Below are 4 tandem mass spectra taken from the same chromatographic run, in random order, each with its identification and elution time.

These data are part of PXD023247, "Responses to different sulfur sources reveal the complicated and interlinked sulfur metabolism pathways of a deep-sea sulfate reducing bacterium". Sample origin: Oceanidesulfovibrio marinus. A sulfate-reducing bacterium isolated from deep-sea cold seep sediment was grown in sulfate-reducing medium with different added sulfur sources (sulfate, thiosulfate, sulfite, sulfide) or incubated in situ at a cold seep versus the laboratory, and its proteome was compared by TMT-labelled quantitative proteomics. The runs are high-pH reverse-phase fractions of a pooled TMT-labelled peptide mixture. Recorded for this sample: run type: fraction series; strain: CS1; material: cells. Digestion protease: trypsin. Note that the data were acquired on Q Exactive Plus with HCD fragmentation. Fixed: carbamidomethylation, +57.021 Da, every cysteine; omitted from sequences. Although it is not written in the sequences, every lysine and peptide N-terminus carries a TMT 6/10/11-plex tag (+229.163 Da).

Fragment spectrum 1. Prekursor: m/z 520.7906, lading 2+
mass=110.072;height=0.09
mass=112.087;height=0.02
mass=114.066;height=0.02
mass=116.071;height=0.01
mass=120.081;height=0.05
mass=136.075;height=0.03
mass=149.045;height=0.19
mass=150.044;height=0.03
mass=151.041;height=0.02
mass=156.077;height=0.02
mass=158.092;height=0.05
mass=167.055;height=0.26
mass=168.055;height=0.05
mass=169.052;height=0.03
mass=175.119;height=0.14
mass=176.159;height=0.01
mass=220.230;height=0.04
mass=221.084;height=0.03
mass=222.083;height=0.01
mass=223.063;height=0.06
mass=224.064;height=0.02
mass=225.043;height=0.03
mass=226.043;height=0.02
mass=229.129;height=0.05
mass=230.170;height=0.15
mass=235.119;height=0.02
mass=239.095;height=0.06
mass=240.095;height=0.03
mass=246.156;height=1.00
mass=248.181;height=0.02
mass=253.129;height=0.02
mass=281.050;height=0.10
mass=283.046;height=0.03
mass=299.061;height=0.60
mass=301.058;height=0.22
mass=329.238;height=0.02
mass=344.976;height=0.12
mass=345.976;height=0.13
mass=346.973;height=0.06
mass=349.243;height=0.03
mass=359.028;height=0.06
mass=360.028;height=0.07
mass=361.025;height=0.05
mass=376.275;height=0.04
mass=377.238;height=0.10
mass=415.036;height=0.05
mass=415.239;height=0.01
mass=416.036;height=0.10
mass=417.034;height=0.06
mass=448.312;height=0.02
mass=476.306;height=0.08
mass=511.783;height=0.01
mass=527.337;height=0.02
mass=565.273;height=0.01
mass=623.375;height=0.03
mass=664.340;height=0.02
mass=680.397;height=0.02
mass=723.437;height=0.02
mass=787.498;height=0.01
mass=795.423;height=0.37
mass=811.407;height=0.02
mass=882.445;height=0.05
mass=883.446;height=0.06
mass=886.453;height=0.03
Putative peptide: FVFGDAR
Confidence: confident, 99%
Peak annotations: 112.09 immonium R-NH3; 120.08 immonium F; 158.09 y1-NH3; 175.12 y1; 229.13 y2-NH3; 230.17 cleaved tag; 246.16 y2; 349.24 a1; 377.24 b1; 448.31 a2; 476.31 b2; 511.78 precursor-H2O²⁺; 565.27 y5; 623.38 b3; 664.34 y6; 680.40 b4; 795.42 b5
RT: 35.7 min

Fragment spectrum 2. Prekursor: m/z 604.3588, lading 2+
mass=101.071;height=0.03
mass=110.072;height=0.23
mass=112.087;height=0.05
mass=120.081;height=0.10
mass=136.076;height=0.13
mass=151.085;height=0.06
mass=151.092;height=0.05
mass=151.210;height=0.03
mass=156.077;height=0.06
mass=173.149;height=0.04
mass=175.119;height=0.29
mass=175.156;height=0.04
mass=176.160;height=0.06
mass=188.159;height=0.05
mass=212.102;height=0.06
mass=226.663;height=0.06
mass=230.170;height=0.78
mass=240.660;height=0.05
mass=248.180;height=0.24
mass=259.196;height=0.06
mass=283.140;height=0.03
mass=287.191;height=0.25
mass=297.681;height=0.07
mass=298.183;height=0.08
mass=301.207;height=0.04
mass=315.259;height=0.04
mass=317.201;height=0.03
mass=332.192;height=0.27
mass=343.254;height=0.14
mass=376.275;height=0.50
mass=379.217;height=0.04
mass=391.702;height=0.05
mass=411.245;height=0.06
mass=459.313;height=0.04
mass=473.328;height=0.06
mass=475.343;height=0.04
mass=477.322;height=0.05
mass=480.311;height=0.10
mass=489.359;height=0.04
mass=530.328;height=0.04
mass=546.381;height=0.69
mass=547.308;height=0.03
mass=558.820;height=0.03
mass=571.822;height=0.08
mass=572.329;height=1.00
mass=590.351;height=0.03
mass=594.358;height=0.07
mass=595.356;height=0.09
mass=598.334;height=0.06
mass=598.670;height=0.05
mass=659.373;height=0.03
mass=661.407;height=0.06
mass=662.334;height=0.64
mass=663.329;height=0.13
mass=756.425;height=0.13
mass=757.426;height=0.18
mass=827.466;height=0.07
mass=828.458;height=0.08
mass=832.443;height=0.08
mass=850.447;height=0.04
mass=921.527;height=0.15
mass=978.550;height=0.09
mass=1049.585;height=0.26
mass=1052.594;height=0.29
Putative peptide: GPYDGLK
Confidence: probable, 95%
Peak annotations: 136.08 immonium Y; 230.17 cleaved tag; 259.20 a1; 287.19 b1; 376.28 y1; 489.36 y2; 546.38 y3; 547.31 b3; 595.36 precursor-H2O²⁺; 661.41 y4; 662.33 b4; 832.44 b6; 921.53 y6
RT: 26.3 min

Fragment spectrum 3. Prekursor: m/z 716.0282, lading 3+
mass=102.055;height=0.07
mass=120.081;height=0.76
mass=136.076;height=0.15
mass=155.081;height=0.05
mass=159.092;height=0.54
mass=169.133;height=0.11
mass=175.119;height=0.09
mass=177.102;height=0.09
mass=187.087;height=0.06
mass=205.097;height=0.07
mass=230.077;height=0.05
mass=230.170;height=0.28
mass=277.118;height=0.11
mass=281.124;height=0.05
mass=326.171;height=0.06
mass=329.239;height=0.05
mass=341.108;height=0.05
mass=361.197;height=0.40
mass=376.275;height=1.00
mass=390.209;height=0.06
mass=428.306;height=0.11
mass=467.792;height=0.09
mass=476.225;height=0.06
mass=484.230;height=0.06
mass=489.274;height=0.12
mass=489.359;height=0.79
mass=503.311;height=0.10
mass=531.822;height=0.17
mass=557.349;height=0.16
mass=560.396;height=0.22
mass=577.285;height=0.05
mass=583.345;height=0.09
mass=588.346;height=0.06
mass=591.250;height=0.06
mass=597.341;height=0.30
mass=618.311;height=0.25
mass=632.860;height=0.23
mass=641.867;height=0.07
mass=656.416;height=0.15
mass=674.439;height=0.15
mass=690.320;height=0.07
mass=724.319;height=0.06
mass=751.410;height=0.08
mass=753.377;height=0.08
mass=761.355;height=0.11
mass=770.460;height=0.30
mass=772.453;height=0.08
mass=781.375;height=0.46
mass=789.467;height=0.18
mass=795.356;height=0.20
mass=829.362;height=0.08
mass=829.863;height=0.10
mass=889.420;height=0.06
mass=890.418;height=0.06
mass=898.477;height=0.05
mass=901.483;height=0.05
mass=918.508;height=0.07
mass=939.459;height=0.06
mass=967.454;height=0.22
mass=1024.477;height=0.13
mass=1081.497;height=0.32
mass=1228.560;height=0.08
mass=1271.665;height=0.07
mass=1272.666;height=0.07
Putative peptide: MQEYWGGFEDNAIK
Confidence: confident, 99%
Peak annotations: 102.06 immonium E; 120.08 immonium F; 136.08 immonium Y; 159.09 immonium W; 177.10 int GF-CO; 205.10 int GF; 230.08 int DN; 230.17 cleaved tag; 277.12 int FE; 376.28 y1; 489.27 b2; 489.36 y2; 560.40 y3; 618.31 b3; 674.44 y4; 753.38 a4; 781.38 b4; 789.47 y5; 901.48 y6-NH3; 918.51 y6; 939.46 a5; 967.45 b5; 1024.48 b6; 1081.50 b7; 1228.56 b8
RT: 46.4 min

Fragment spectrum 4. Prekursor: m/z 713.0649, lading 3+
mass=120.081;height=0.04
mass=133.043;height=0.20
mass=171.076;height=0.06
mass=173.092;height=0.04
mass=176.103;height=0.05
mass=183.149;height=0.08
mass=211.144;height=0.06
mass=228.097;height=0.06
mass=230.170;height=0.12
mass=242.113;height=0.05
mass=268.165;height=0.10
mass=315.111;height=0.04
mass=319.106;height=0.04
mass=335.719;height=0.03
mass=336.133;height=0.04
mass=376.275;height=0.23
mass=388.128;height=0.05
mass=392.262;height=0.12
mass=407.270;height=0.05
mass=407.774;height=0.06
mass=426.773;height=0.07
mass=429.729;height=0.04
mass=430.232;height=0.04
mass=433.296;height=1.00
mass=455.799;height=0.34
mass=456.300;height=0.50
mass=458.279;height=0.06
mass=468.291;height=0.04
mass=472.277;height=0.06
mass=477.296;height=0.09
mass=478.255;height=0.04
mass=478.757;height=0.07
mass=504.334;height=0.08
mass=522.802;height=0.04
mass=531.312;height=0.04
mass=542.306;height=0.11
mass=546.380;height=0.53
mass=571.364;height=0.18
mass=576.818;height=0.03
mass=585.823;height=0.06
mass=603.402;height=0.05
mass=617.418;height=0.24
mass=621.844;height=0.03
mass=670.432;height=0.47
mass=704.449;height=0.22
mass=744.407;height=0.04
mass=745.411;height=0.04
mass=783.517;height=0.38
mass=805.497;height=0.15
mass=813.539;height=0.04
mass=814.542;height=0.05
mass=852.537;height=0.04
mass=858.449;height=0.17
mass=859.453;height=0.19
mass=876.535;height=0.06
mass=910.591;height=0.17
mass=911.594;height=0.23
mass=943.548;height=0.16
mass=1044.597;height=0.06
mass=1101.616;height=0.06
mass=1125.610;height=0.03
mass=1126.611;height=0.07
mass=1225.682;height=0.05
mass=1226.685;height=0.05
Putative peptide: DILVLCTGCATSALGK
Confidence: confident, 99%
Peak annotations: 133.04 immonium C(cam); 173.09 int AT; 230.17 cleaved tag; 319.11 int CTG; 376.28 y1; 433.30 y2; 458.28 b2; 546.38 y3; 571.36 b3; 617.42 y4; 670.43 b4; 704.45 y5; 783.52 b5; 805.50 y6; 876.54 y7; 943.55 b6; 1044.60 b7; 1101.62 b8
RT: 49.0 min